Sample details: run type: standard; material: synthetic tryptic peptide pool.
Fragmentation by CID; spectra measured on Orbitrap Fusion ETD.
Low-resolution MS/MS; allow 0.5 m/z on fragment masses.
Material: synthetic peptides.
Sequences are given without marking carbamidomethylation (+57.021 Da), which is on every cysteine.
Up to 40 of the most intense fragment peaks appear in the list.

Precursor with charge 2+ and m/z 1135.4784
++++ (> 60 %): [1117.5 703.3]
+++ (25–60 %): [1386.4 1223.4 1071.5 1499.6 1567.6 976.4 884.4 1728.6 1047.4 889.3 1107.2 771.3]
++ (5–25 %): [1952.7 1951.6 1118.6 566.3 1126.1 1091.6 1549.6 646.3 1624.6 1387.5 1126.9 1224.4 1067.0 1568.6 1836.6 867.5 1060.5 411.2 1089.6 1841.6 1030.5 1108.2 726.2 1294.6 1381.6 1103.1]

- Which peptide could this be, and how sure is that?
  HYQINDIYSCSWGPDDDGK
Match confidence: confident
Competing matches: none found

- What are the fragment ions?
  411.2 -> b3-H2O; 646.3 -> y6; 703.3 -> y7; 771.3 -> b6; 867.5 -> b7-NH3; 884.4 -> b7; 889.3 -> y8; 976.4 -> y9; 1030.5 -> b8-NH3; 1047.4 -> b8; 1067.0 -> y18++; 1117.5 -> b9-NH3; 1118.6 -> b9-NH3 13C; 1223.4 -> y11; 1224.4 -> y11 13C; 1294.6 -> b10; 1381.6 -> b11; 1386.4 -> y12; 1387.5 -> y12 13C; 1499.6 -> y13; 1549.6 -> b12-H2O; 1567.6 -> b12; 1568.6 -> b12 13C; 1624.6 -> b13; 1728.6 -> y15; 1836.6 -> b15; 1841.6 -> y16

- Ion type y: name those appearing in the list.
  y6, y7, y8, y9, y11, y12, y13, y15, y16 and y18.

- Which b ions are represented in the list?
  b6, b7, b8, b10, b11, b12, b13 and b15.

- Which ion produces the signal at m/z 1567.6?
  What appears at m/z 1567.6 is b12, namely the first 12 residues (HYQINDIYSCSW), charge 1+.